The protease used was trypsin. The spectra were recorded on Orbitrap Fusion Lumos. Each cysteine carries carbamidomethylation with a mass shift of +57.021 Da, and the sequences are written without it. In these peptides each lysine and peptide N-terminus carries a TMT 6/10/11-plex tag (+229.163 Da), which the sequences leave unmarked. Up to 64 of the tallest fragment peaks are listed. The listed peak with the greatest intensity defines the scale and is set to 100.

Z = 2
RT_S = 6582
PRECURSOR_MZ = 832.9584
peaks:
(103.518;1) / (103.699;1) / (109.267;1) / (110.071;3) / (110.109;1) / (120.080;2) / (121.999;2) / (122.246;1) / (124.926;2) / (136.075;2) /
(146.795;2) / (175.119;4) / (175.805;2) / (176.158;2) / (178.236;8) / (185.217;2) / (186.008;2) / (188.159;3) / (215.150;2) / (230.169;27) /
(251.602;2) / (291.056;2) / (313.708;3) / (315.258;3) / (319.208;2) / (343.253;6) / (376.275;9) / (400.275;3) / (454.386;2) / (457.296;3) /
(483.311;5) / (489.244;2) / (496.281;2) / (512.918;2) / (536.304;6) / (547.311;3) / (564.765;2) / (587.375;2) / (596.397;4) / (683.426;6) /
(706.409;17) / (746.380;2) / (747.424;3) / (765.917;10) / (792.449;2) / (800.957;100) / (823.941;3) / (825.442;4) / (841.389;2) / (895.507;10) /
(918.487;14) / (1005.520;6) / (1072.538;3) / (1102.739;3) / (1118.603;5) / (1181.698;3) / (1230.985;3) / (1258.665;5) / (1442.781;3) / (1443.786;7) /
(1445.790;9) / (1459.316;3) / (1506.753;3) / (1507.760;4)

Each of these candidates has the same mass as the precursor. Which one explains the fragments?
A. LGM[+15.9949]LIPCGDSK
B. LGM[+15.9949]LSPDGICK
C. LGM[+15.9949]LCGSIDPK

Selected: B, LGM[+15.9949]LSPDGICK. Count the b and y ions that match: 6 for A, 10 for B and 6 for C.

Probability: 99%
Identified fragments: 800.96 is p-CH4SO^2, 230.17 is tag ion, 706.41 is y4, 918.49 is y6, 895.51 is b7-CH4SO, 376.28 is y1, 1005.52 is y7, 683.43 is b5-CH4SO, 343.25 is b1, 536.30 is y2, 1258.67 is y10-CH4SO, 483.31 is b3-CH4SO, 1118.60 is y8, 596.40 is b4-CH4SO, 315.26 is a1, 400.28 is b2, 747.42 is b5, 547.31 is b3